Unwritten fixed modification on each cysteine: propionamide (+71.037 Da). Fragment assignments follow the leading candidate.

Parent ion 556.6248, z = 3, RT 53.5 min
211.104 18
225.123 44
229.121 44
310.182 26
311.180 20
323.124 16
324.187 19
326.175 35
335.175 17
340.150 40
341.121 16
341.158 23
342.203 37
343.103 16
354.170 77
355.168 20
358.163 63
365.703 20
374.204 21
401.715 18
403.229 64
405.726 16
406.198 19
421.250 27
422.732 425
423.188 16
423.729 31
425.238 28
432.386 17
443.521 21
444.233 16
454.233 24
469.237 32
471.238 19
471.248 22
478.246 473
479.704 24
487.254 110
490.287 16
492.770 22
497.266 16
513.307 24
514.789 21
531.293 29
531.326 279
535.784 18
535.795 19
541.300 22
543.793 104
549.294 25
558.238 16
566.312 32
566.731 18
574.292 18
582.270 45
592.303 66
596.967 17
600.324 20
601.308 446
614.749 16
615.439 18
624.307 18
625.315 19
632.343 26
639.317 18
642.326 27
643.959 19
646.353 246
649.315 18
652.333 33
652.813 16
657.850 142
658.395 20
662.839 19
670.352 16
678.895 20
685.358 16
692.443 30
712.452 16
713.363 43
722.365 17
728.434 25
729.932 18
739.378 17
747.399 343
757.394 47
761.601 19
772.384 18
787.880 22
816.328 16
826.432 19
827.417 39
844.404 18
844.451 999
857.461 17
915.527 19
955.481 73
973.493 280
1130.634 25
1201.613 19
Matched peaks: 403.23 = y3; 531.33 = y4; 646.35 = y5; 747.40 = y6; 374.20 = y6^2; 844.45 = y7; 422.73 = y7^2; 973.49 = y8; 487.25 = y8^2; 543.79 = y9^2; 1201.61 = y10; 601.31 = y10^2; 657.85 = y11^2; 722.37 = y12^2; 225.12 = b2; 354.17 = b3; 582.27 = b5; 513.31 = y4-18; 826.43 = y7-18; 827.42 = y7-17; 955.48 = y8-18; 478.25 = y8-18^2; 592.30 = y10-18^2; 713.36 = y12-18^2; 624.31 = b11-18^2; 326.18 = a3; 340.15 = int EID-18; 342.20 = int IDI; 358.16 = int EID; 471.25 = int IEID; 541.30 = int PTDKV
Peptide matches:
- (pyro)-EIEIDIEPTDKVER, moderate

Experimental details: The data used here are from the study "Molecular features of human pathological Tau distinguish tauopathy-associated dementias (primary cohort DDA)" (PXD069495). The sample originates from Homo sapiens. Experimental condition: material: cerebral cortex; clinical group: Alzheimer disease; extract: sarkosyl-insoluble fraction. The proteins were cleaved with trypsin. Which instrument? timsTOF Pro.